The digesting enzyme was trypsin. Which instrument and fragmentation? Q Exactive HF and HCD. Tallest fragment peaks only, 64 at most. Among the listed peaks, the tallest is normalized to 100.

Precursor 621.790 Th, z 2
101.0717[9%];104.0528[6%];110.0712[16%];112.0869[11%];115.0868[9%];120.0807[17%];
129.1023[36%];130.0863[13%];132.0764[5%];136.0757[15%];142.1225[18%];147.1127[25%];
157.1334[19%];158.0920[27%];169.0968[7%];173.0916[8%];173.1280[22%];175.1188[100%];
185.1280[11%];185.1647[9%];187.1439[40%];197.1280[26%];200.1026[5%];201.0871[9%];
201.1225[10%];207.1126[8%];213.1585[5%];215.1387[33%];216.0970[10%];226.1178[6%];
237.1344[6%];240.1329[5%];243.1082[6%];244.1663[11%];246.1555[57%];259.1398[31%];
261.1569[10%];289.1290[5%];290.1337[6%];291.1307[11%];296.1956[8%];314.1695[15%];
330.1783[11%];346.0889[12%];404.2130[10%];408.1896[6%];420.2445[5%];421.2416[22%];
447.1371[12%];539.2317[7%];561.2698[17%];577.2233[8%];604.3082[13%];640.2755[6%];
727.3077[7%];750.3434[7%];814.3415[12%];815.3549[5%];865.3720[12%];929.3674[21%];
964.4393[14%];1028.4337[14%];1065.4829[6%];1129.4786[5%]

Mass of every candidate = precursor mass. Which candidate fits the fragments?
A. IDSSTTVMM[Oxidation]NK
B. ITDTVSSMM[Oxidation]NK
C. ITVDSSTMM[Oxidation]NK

C

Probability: 90%
Competing matches: ITVDSSTM[Oxidation]MNK (confidence 5%)
Fragment assignments for the first candidate: [(147.1127, "y1"), (261.1569, "y2"), (408.1896, "y3"), (539.2317, "y4"), (640.2755, "y5"), (727.3077, "y6"), (814.3415, "y7"), (929.3674, "y8"), (1028.4337, "y9"), (1129.4786, "y10"), (215.1387, "b2"), (129.1023, "y1-H2O"), (130.0863, "y1-NH3"), (750.3434, "y7-CH4SO"), (865.3720, "y8-CH4SO"), (964.4393, "y9-CH4SO"), (1065.4829, "y10-CH4SO"), (197.1280, "b2-H2O"), (296.1956, "b3-H2O"), (187.1439, "a2"), (104.0528, "M immonium")]